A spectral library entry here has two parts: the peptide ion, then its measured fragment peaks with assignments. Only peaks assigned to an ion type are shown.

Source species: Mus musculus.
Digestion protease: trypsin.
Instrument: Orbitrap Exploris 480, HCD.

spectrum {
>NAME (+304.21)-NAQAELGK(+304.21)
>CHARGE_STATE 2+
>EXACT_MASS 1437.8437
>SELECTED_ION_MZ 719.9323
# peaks
305.215; 0.28 = intact tag
391.265; 0.12 = a1
419.259; 0.52 = b1
451.322; 0.34 = y1
490.297; 0.37 = b2
508.344; 0.78 = y2
590.359; 0.16 = a3
618.356; 0.61 = b3
621.428; 0.53 = y3
689.392; 0.42 = b4
710.929; 0.09 = parent-H2O++
711.418; 0.11 = parent-NH3++
750.472; 0.31 = y4
790.440; 0.10 = a5
818.437; 1.00 = b5
821.508; 0.39 = y5
931.519; 0.41 = b6
949.568; 0.17 = y6
988.544; 0.11 = b7
1020.605; 0.19 = y7
}
Conf.: almost certain, 99%

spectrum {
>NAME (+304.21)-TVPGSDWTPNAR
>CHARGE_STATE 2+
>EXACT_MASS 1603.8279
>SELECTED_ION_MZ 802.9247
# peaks
159.092; 0.09 = Imm-W
175.120; 0.18 = y1
212.104; 0.09 = internal-PN
283.142; 0.08 = internal-PNA
305.215; 0.08 = intact tag
343.174; 0.06 = y3-NH3
357.142; 0.10 = internal-PGSD
406.264; 0.56 = b1
440.227; 0.22 = y4-NH3
457.254; 0.24 = y4
477.338; 0.13 = a2
487.323; 0.08 = b2-H2O
505.333; 0.46 = b2
558.302; 0.09 = y5
644.270; 0.08 = internal-PGSDWT
744.382; 1.00 = y6
861.468; 0.27 = b6
1003.462; 0.07 = y9
1083.490; 0.07 = y10-NH3
1100.517; 0.82 = y10
1148.596; 0.07 = b8
1199.585; 0.16 = y11
}
Conf.: almost certain, 99%

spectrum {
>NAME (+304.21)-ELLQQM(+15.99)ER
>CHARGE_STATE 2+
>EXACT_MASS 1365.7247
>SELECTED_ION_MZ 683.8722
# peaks
158.093; 0.03 = y1-NH3
175.120; 0.14 = y1
287.137; 0.02 = y2-NH3
304.163; 0.05 = y2
434.259; 0.12 = b1
547.344; 0.12 = b2
651.873; 1.00 = parent-CH4SO++
660.428; 0.14 = b3
756.404; 0.04 = y6-CH4SO
788.487; 0.11 = b4
869.488; 0.10 = y7-CH4SO
888.551; 0.04 = a5
916.547; 0.05 = b5
1174.617; 0.03 = b7-H2O
1175.613; 0.04 = b7-H2O iso1
1176.618; 0.04 = b7-H2O iso2
}
Conf.: almost certain, 99%